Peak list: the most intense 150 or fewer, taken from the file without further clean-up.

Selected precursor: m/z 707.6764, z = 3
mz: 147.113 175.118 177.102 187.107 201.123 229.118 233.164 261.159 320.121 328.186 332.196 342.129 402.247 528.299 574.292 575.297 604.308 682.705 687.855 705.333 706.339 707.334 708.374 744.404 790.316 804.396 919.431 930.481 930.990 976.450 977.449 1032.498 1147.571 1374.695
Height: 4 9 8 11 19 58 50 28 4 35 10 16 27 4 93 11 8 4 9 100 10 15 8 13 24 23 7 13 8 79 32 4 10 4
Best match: VEVVTPEDYLGDVMGDLNR
Assignment confidence: confident
Other contenders: nothing close
Molecular formula: C91H145N23O33S; Calculated mass: 2120.0096 Da; Precursor error: -1.0 ppm; Backbone bonds with an ion: 11 of 18; Protein: Elongation factor G 1 (fusA, Q88QN8); Protein positions: 631-649; Measured neutral mass: 2120.007 Da; Residues whose order the peaks leave open: V1-E2, V4-T5, P6-Y9, G15-D16, L17-N18
Ions assigned:
175.118: y1
402.247: y3
574.292: y5
705.333: y6
804.396: y7
919.431: y8
976.450: y9
229.118: b2
328.186: b3
528.299: b5
1032.498: b9
201.123: a2
342.129: internal PED
575.297: y5 isotope
706.339: y6 isotope
977.449: y9 isotope

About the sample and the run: Organism(s): Pseudomonas putida KT2440. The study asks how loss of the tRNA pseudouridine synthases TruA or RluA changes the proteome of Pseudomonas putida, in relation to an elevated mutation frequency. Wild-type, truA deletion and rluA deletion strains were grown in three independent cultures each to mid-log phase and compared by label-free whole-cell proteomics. Sample details: strain: PaW85 (KT2440 isogenic); material: whole cells; genotype: rluA deletion; medium: M9 glucose + casamino acids; time: mid-log phase. enzyme=trypsin. The instrument was LTQ Orbitrap XL.